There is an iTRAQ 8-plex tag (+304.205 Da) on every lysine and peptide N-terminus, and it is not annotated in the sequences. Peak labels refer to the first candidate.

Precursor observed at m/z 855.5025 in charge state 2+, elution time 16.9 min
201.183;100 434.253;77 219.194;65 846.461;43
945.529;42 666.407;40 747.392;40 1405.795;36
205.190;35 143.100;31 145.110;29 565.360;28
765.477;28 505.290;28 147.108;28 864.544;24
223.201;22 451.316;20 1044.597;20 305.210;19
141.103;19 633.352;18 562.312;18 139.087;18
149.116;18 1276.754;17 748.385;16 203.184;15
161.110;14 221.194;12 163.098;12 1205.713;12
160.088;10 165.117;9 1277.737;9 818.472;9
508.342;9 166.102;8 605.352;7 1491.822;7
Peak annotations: y1 = 451.316; y2 = 508.342; y3 = 565.360; y4 = 666.407; y5 = 765.477; y6 = 864.544; y10 = 1205.713; y11 = 1276.754; b1 = 434.253; b2 = 505.290; b3 = 562.312; b4 = 633.352; b5 = 747.392; b6 = 846.461; b7 = 945.529; b8 = 1044.597; a4 = 605.352; tag ion = 305.210
Ranking: {"EAGANVVVTGGK": "99%"}
Monoisotopic mass: 1708.9933 Da
Precursor error: -1.7 ppm
Matched intensity: 49%
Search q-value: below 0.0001

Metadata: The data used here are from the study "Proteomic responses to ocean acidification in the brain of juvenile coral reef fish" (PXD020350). Origin (species): Acanthochromis polyacanthus. Sample conditions: material: whole brain; time: juvenile, 5 weeks old; extract: protein, tryptic peptides, SCX fractionated; mixed channels: control and elevated CO2 (short-term, long-term, inter-generational) for sensitive and tolerant parental phenotypes. Digestion was done with trypsin. Source instrument: Q Exactive HF.